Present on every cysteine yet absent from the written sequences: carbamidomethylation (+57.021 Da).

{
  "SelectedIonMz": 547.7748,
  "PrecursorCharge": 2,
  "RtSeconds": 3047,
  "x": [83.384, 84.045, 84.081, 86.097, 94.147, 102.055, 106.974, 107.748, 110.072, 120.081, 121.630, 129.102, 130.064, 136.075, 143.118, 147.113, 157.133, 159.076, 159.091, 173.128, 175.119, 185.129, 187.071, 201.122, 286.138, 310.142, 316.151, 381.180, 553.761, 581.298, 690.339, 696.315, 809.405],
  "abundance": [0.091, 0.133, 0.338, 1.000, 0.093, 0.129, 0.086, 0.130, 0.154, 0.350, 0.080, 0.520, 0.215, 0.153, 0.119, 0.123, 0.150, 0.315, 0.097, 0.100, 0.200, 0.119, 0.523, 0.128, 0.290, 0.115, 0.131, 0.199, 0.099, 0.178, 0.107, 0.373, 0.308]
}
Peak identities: y1 at 147.11, y2 at 310.14, y3 at 381.18, y5 at 581.30, y6 at 696.32, y7 at 809.41, b2 at 187.07, b3 at 286.14, y1-18 at 129.10, a2 at 159.08, LA-28 internal at 157.13, SL-28 internal at 173.13, LA internal at 185.13, SL internal at 201.12, LDS internal at 316.15, imm K-17 at 84.08, imm L/I at 86.10
Peptide call: DAVLDSLAM[+31.9898]K, 90%
PTMs: dioxidation on M9; Mass error: +2.3 ppm; Matched intensity: 69%; Backbone bonds with an ion: 7 of 9; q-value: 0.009; Protein match: LTD domain-containing protein (ASPBRDRAFT_61553, A0A1L9V2F2); Location: 306-315; Protein's organism: Aspergillus brasiliensis; Measured neutral mass: 1093.535 Da; Order not fixed by the main ion series: D1-A2, S6-L7

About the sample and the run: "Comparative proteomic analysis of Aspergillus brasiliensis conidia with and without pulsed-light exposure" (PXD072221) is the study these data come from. The sample was prepared from Aspergillus brasiliensis CBS 101740. The sample: strain: CBS 101740; material: conidia; treatment: untreated control; dose: 0 J/cm2. The proteins were cleaved with trypsin. The measurements were made on Q Exactive HF.